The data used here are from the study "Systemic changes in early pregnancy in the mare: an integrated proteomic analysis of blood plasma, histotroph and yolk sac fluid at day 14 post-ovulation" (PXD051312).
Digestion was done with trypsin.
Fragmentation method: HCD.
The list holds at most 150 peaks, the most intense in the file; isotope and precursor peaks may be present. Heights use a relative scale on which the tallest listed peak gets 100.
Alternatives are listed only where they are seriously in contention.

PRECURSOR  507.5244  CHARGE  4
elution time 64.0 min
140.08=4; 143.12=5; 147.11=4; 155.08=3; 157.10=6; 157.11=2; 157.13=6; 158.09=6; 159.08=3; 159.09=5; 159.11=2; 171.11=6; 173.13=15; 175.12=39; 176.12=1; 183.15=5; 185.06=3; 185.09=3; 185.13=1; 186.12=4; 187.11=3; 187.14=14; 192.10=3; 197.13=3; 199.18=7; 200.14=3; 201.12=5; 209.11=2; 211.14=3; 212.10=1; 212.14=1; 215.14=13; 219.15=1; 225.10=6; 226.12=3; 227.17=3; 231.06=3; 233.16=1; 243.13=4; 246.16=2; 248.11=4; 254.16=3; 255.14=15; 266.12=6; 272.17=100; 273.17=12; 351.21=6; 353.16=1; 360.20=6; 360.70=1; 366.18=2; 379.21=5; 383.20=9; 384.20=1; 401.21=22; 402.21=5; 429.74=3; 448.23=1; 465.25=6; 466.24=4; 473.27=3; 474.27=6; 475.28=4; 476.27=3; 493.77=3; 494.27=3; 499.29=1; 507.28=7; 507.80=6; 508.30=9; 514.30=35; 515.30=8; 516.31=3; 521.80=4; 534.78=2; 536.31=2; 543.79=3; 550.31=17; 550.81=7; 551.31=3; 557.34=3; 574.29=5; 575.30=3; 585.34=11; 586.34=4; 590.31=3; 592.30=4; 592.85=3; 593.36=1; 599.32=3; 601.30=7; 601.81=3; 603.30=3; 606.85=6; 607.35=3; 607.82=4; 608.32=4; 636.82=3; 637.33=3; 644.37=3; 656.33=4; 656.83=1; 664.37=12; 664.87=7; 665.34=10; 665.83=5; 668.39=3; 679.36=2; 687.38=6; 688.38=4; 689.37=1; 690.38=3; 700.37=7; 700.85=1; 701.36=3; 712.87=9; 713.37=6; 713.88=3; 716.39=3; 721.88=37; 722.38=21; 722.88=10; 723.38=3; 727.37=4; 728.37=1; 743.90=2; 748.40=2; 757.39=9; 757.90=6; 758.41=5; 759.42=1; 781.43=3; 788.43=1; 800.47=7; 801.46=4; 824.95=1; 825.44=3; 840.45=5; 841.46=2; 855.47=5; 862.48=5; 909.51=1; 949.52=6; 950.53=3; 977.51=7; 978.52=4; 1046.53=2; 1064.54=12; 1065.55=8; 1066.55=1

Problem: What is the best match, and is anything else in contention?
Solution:
* IGAHSHIRGLGLDDALEPR (confidence 0.99)

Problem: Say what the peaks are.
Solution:
ion	m/z
y(1)	175.12
y(2)	272.17
y(3)	401.21
y(4)	514.30
y(5)	585.34
y(6)	700.37
y(14)^2	781.43
y(15)^2	824.95
b(2)	171.11
b(4)	379.21
b(5)	466.24
b(6)	603.30
b(7)	716.39
b(9)^2	465.25
b(10)^2	521.80
b(11)^2	550.31
b(12)^2	606.85
b(13)^2	664.37
b(14)^2	721.88
b(15)^2	757.39
y(1)-H2O	157.11
y(1)-NH3	158.09
y(2)-H2O	254.16
y(2)-NH3	255.14
y(3)-H2O	383.20
y(3)-H2O^2	192.10
b(5)-H2O	448.23
b(8)-NH3	855.47
b(14)-H2O^2	712.87
b(15)-H2O^2	748.40
a(2)	143.12
a(4)	351.21
a(6)	575.30
int(AL-CO)	157.13
int(AL)	185.13
int(LE-CO)	215.14
int(HS)	225.10
int(DD)	231.06
int(LE)	243.13
int(GAH)	266.12
int(GAHS)	353.16
y(1) M+1	176.12
y(2) M+1	273.17
y(4) M+1	515.30
y(4) M+2	516.31
b(11)^2 M+1	550.81
b(11)^2 M+2	551.31
y(5) M+1	586.34
b(12)^2 M+1	607.35
b(13)^2 M+1	664.87
y(6) M+1	701.36
b(14)-H2O^2 M+1	713.37
b(14)^2 M+1	722.38
b(14)^2 M+2	722.88
b(14)^2 M+3	723.38

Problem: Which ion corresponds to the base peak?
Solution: The signal at m/z 272.17 is annotated y(2): the last 2 residues (PR), charge 1+.

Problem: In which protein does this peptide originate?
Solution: RuvB-like helicase (RUVBL2, A0A9L0T1I9), residues 55 to 73.

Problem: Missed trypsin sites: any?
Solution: No cut occurred after R8, so the count is 1.